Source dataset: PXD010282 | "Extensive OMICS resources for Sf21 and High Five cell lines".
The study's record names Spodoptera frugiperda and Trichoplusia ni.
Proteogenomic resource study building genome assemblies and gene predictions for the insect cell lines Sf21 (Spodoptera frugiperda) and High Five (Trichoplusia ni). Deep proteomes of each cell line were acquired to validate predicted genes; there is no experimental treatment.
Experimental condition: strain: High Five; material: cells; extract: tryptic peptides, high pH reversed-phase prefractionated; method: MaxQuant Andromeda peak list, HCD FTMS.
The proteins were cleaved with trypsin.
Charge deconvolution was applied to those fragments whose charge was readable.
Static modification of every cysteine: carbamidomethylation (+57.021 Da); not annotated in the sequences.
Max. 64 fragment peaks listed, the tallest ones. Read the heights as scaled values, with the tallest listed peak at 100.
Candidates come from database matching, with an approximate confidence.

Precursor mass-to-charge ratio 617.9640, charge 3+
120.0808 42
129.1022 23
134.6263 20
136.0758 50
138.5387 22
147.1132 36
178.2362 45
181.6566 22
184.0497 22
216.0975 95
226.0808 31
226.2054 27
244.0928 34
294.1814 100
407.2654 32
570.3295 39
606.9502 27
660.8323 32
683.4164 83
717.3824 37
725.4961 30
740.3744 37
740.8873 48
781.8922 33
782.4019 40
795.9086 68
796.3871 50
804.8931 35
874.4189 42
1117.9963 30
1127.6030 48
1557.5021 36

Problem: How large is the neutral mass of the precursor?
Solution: Take the m/z, subtract 1.00728, multiply what remains by 3, and you get 1850.870 Da.

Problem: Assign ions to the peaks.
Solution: 120.0808 = Imm-F, 129.1022 = y1-H2O+, 136.0758 = Imm-Y, 147.1132 = y1+, 216.0975 = a2+, 226.0808 = b2-H2O+, 244.0928 = b2+, 294.1814 = y2+, 407.2654 = y3+, 570.3295 = y4+, 683.4164 = y5+, 740.3744 = y13++, 796.3871 = y14-NH3++, 804.8931 = y14++, 1127.6030 = y9+

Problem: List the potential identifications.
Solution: NEEGASHSDEILYLFK [99%]

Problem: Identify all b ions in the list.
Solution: b2.

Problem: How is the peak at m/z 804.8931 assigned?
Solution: Ion y14++ is the peak at m/z 804.8931: the last 14 residues (EGASHSDEILYLFK), charge 2+.

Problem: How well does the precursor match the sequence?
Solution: Against the calculated m/z of 617.9635, the error is +0.8 ppm.

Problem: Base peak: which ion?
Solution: The ion y2+ accounts for m/z 294.1814: the last 2 residues (FK), charge 1+.